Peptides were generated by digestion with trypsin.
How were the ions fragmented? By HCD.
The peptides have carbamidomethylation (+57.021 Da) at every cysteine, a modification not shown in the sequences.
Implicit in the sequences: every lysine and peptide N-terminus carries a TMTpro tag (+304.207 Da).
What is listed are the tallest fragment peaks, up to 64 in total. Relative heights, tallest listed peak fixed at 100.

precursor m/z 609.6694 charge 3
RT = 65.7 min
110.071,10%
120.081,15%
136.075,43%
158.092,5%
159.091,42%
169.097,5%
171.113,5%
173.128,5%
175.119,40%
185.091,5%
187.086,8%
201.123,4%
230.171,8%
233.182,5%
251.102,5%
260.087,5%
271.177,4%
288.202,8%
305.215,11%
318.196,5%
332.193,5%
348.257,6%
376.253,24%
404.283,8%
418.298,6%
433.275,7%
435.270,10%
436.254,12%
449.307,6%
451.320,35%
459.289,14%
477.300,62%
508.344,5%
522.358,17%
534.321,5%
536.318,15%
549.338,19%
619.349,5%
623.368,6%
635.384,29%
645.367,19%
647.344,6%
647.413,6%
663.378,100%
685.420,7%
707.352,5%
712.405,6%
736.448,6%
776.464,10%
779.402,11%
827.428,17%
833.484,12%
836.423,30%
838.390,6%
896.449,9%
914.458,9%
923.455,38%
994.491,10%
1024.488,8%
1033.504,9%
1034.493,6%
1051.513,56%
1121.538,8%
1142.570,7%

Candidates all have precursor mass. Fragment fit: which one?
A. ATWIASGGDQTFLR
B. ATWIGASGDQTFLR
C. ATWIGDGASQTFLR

B, which is ATWIGASGDQTFLR.

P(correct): 0.90
Peak labels: 120.081 imm. F, 158.092 y1-NH3, 159.091 imm. W, 171.113 internal-IG, 175.119 y1, 260.087 internal-SGD, 271.177 y2-NH3, 288.202 y2, 305.215 intact tag, 348.257 a1, 376.253 b1, 435.270 y3, 449.307 a2, 459.289 b2-H2O, 477.300 b2, 536.318 y4, 635.384 a3, 645.367 b3-H2O, 647.344 y5-NH3, 663.378 b3, 776.464 b4, 779.402 y6, 833.484 b5, 836.423 y7, 923.455 y8, 994.491 y9, 1033.504 y10-H2O, 1034.493 y10-NH3, 1051.513 y10